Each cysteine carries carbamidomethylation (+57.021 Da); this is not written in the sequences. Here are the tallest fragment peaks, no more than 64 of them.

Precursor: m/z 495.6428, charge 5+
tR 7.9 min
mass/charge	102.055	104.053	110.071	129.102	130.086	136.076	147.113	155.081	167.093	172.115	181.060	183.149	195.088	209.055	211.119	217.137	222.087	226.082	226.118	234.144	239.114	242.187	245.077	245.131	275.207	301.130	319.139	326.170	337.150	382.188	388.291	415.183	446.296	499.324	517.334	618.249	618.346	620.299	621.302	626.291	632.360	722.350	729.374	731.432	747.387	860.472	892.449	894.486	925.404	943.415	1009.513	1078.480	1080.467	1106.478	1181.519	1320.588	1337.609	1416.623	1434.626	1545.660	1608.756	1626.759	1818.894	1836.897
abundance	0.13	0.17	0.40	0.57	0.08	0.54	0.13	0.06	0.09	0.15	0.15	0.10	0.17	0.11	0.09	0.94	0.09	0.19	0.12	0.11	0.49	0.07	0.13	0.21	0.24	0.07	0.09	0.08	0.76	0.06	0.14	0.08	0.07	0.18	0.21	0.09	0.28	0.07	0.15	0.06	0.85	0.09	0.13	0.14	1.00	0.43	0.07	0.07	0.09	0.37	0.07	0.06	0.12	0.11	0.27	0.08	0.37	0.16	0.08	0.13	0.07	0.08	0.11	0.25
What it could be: {"ENGVTHPIDYHTTDYVDEIKK": 0.99}
Modified residues: none; Elemental formula: C109H164N28O38; Precursor mass error: +0.6 ppm; Share of listed intensity explained: 35%; Bond coverage: 10 of 20; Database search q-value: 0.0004
Labelled peaks: 632.360 is y(5), 129.102 is y(1)-H2O, 136.076 is imm Y, 110.071 is imm H, 1836.897 is y(15), 275.207 is y(2), 517.334 is y(4), 226.082 is b(2)-H2O, 499.324 is y(4)-H2O, 388.291 is y(3), 731.432 is y(6), 102.055 is a(1), 147.113 is y(1), 1818.894 is y(15)-H2O, 1626.759 is y(13), 326.170 is internal-PID, 130.086 is y(1)-NH3, 1009.513 is y(8), 894.486 is y(7), 1608.756 is y(13)-H2O, 626.291 is internal-PIDYH

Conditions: Protein digestion was performed with trypsin. Tandem mass spectra were obtained on Orbitrap Fusion Lumos.